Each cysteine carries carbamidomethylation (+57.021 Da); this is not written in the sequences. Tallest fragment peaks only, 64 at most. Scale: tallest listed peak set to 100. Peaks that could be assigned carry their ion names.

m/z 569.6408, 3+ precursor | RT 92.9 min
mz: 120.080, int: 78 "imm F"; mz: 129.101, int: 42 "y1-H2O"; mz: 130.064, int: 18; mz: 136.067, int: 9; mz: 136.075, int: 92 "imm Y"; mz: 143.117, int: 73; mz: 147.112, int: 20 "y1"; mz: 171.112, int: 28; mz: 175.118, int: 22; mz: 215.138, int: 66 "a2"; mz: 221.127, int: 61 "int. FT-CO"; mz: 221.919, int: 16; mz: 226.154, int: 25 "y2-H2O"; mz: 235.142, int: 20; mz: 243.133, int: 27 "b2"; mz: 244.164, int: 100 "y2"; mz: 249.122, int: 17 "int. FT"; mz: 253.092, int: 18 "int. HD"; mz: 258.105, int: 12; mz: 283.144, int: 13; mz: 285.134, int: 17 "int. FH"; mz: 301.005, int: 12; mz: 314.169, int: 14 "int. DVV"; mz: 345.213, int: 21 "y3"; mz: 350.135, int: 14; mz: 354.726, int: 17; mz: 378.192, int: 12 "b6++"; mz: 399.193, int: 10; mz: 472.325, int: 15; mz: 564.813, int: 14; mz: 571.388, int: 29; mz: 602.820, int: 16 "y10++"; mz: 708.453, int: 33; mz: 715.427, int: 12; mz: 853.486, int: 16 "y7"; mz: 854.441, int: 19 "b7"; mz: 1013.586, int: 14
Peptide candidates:
- LELFHDVVYVFTPK - 99%
Molecular formula: C84H123N17O21
Theoretical neutral mass: 1705.9079 Da
Precursor error: -4.3 ppm
Explained intensity: 63%
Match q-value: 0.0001
Protein: GTP pyrophosphokinase (relA, A0A0K2GGB9)
Order not fixed by the main ion series: L1-E2, L3-F4, H5-D6, V8-F11

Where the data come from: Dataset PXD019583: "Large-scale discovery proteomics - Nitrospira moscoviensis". Sampled organism(s): Nitrospira moscoviensis. Experimental condition: run type: fraction series; strain: M-1; genome: NZ_CP011801.1; material: cells; medium: NOB mineral salts medium with nitrite; setting: membrane bioreactor, steady state; extract: soluble protein fraction, high pH reversed-phase fractionated; fraction: high pH fraction 7. Proteins were digested with trypsin. The mass spectrometer was Q Exactive.